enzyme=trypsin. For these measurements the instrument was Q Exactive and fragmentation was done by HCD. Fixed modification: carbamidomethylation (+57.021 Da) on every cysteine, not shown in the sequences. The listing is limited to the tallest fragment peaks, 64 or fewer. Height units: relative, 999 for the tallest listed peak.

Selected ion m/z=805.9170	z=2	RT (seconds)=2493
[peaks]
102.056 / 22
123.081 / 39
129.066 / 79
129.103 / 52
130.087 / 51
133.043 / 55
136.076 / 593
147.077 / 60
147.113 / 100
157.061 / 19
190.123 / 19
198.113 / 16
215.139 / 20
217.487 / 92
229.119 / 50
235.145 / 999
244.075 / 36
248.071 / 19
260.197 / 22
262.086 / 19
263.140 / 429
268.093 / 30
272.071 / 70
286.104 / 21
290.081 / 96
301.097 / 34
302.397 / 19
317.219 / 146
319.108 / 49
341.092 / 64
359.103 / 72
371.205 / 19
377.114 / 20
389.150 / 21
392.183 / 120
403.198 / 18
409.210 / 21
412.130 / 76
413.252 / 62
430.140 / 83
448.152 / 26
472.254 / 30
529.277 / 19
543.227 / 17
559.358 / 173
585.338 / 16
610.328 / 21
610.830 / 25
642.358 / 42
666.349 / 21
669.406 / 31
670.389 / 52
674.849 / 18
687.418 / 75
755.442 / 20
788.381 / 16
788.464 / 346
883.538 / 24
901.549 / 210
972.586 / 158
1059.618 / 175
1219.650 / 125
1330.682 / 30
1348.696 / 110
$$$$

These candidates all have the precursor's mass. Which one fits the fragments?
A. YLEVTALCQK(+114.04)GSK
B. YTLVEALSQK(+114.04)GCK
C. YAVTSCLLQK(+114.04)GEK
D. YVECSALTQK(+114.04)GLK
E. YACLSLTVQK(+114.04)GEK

D fits best. Count the b and y ions that match: 1 for A, 1 for B, 1 for C, 15 for D and 1 for E.

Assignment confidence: near certain
Assigned peaks: imm(E) at 102.056 | y1-H2O at 129.103 | y1-NH3 at 130.087 | imm(C(cam)) at 133.043 | imm(Y) at 136.076 | y1 at 147.113 | internal LT at 215.139 | internal VE at 229.119 | a2 at 235.145 | internal CS at 248.071 | y2 at 260.197 | internal EC-CO at 262.086 | b2 at 263.140 | internal EC-H2O at 272.071 | internal EC at 290.081 | internal CSA-H2O at 301.097 | y3 at 317.219 | internal CSA at 319.108 | internal ECS-H2O at 359.103 | internal QK(+114.04) at 371.205 | internal ECS at 377.114 | internal VEC at 389.150 | b3 at 392.183 | internal K(+114.04)GL at 413.252 | internal ECSA at 448.152 | internal TQK(+114.04) at 472.254 | internal TQK(+114.04)G at 529.277 | y4 at 559.358 | internal LTQK(+114.04) at 585.338 | y10(2+) at 610.328 | y10(2+) isotope at 610.830 | y5-NH3 at 670.389 | y11(2+) at 674.849 | y5 at 687.418 | y6 at 788.464 | y7-H2O at 883.538 | y7 at 901.549 | y8 at 972.586 | y9 at 1059.618 | y10 at 1219.650 | y11-H2O at 1330.682 | y11 at 1348.696